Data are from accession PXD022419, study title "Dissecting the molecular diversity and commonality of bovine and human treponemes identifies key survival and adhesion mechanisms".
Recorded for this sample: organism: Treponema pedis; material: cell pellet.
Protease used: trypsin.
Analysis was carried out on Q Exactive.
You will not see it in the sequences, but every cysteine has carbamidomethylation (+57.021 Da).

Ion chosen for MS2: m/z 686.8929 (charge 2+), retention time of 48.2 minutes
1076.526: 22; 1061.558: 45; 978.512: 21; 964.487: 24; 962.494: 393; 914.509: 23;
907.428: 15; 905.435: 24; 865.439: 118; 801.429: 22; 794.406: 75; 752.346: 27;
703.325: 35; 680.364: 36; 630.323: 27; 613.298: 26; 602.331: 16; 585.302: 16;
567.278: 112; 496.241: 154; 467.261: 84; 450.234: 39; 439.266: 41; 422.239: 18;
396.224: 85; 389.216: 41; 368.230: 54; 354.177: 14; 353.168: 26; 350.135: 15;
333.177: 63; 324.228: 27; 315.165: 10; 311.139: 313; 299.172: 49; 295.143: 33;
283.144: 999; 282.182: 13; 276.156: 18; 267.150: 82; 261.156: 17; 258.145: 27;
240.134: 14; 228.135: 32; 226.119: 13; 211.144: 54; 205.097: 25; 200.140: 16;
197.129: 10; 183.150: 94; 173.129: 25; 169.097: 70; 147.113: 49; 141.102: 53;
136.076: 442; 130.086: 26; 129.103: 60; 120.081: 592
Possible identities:
1. LAPIIITEEM(+15.99)VK - fairly high
Monoisotopic mass: 1371.7683 Da
Precursor error: +2.1 ppm
Cleavages seen: 5 of 11
Source protein: proton-translocating NAD(P)(+) transhydrogenase (TPE_1738, S5ZNP3)
Residues: 264-275
Precursor neutral mass: 1371.771 Da
Marked peaks: y7 = 865.44 | y1-H2O = 129.10 | y1 = 147.11 | y6 = 752.35 | y1-NH3 = 130.09 | y8 = 978.51 | b3 = 282.18
Probable second peptide in the scan: FYVPANLAYGEK, charge 2, m/z 686.35; its peaks: y2 = 276.16 | b2 = 311.14 | y3 = 333.18 | y4 = 496.24 | y5 = 567.28 | y6 = 680.36 | y7 = 794.41 | y9 = 962.49 | y10 = 1061.56